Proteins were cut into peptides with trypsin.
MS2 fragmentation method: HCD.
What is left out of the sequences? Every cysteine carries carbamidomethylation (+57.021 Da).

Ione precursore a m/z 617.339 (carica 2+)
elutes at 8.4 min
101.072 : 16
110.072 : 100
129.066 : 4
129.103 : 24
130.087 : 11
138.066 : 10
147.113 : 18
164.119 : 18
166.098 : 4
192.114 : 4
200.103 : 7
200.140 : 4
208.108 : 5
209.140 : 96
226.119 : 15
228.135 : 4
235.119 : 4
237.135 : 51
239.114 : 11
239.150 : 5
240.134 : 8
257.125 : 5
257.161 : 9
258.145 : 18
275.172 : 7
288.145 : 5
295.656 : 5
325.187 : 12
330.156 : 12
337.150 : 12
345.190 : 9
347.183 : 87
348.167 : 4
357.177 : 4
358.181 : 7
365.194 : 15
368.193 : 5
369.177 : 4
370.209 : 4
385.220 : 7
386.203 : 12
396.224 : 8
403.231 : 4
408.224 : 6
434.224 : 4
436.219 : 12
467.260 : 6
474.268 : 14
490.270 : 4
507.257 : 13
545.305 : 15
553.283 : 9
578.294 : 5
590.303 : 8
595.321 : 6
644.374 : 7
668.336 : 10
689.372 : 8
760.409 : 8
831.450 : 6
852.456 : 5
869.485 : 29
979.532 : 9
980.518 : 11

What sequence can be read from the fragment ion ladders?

The neutral mass of the precursor (m/z 617.339, 2+) is 1232.663 Da.

y ladder from the C-terminus, baseline water + proton = 19.018:
y1 147.113: +128.095 = K
y2 275.172: +128.059 = Q
y3 403.231: +128.059 = Q
y4 474.268: +71.037 = A
y5 545.305: +71.037 = A
y6 644.374: +99.069 = V
y8 869.485: +225.111 = possibly P + Q
The gap from the last y ion to the whole peptide (MH+) is 364.19, which corresponds to residues not identified by this step

b series, read from the N-terminus, beginning at a proton (1.007):
b2 237.135: +236.128 = possibly H + V
b3 365.194: +128.059 = Q
b5 590.303: +225.109 = possibly P + Q
b6 689.372: +99.069 = V
b7 760.409: +71.037 = A
b8 831.450: +71.041 = A
Last b -> MH+ - H2O (whole peptide): 384.21 = residues not identified by this step

That gives <gap 236.128>Q<gap 225.109>VAAQQK; these steps do not settle the rest.

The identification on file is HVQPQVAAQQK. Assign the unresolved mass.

- HV: calculated 236.127, observed 236.128
- PQ: calculated 225.111, observed 225.109
The peptide's calculated mass is 1232.663 Da.

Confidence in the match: 99%
Interpreted peaks: y1 at 147.113, y2 at 275.172, y3 at 403.231, y4 at 474.268, y5 at 545.305, y6 at 644.374, y8 at 869.485, b2 at 237.135, b3 at 365.194, b5 at 590.303, b5^2+ at 295.656, b6 at 689.372, b6^2+ at 345.190, b7 at 760.409, b8 at 831.450, y1-18 at 129.103, y1-17 at 130.087, y2-18 at 257.161, y2-17 at 258.145, y3-18 at 385.220, y3-17 at 386.203, y8-17 at 852.456, y9-17 at 980.518, b3-18 at 347.183, b3-17 at 348.167, a2 at 209.140, int. AQ at 200.103, int. VQ-28 at 200.140, int. QP at 226.119, int. VQ at 228.135, int. QQ at 257.125, int. VQP at 325.187, int. QVAA at 370.209, int. PQVA at 396.224, int. PQVAA at 467.260, int. PQVAAQ at 595.321, imm Q at 101.072, imm H at 110.072